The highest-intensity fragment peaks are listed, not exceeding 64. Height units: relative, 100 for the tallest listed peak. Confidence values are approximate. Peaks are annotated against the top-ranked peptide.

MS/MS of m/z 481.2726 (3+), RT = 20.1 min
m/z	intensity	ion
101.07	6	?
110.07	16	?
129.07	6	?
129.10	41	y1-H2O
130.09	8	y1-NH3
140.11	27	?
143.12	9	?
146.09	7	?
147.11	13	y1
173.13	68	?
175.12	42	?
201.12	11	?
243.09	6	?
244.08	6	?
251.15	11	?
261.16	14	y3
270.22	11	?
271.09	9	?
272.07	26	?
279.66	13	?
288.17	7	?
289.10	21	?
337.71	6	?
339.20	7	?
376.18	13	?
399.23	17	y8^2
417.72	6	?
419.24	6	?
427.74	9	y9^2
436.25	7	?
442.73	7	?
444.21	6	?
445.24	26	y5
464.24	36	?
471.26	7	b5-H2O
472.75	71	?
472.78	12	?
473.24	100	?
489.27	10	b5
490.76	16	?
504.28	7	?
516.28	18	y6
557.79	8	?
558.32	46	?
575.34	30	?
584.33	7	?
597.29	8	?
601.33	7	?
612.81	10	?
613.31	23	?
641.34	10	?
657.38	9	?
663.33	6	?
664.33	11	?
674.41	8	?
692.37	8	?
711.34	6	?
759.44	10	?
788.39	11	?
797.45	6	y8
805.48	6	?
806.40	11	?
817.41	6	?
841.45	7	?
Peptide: KTSATVGPK[Propionyl]APSGGK
How sure: 40%
Observed mass: 1440.796 Da

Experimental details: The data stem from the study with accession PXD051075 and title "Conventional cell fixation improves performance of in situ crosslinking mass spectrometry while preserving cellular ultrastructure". The study's record names Escherichia coli and Homo sapiens. Conditions of this sample: strain: A549; material: cells; treatment: no fixation; dose: 1 mM labeling reagent; time: 30 min labeling; medium: Ham's F-12K with 10% FBS. Digest: trypsin. The peptide ions were fragmented by HCD; the mass spectrometer was Orbitrap Eclipse.